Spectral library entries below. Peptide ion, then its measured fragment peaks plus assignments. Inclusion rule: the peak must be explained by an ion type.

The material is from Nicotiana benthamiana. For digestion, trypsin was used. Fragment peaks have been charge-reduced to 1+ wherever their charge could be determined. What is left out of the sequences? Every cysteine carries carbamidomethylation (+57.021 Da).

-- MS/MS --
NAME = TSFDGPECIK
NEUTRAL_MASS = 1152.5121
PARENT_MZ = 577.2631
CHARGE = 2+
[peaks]
	120.081, 1.000 = immonium F
	129.102, 0.103 = y1-H2O
	130.086, 0.084 = y1-NH3
	147.113, 0.141 = y1
	161.092, 0.274 = a2
	171.076, 0.035 = b2-H2O
	189.087, 0.238 = b2
	318.145, 0.068 = b3-H2O
	420.227, 0.068 = y3
	646.323, 0.130 = y5
	703.344, 0.504 = y6
	800.361, 0.040 = y7-H2O
	818.372, 0.425 = y7
	965.439, 0.282 = y8
	1052.472, 0.063 = y9
Match confidence: very high, 99%

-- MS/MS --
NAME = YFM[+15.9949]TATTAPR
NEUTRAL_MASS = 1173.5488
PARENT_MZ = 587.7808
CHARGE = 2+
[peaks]
	120.081, 0.427 = immonium F
	136.076, 0.958 = immonium Y
	173.092, 0.069 = internal TA
	175.119, 0.157 = y1
	249.090, 0.085 = internal M[+15.9949]T
	255.145, 0.099 = y2-NH3
	272.172, 0.168 = y2
	283.144, 1.000 = a2
	311.139, 0.206 = b2
	343.209, 0.112 = y3
	394.176, 0.089 = b3-CH4SO
	423.710, 0.064 = y8-H2O++
	444.257, 0.209 = y4
	458.174, 0.090 = b3
	545.305, 0.532 = y5
	616.341, 0.484 = y6
	699.379, 0.139 = y7-H2O
	717.389, 0.978 = y7
	800.427, 0.536 = y8-CH4SO
	846.413, 0.113 = y8-H2O
	864.425, 0.518 = y8
	947.494, 0.056 = y9-CH4SO
Match confidence: very high, 99%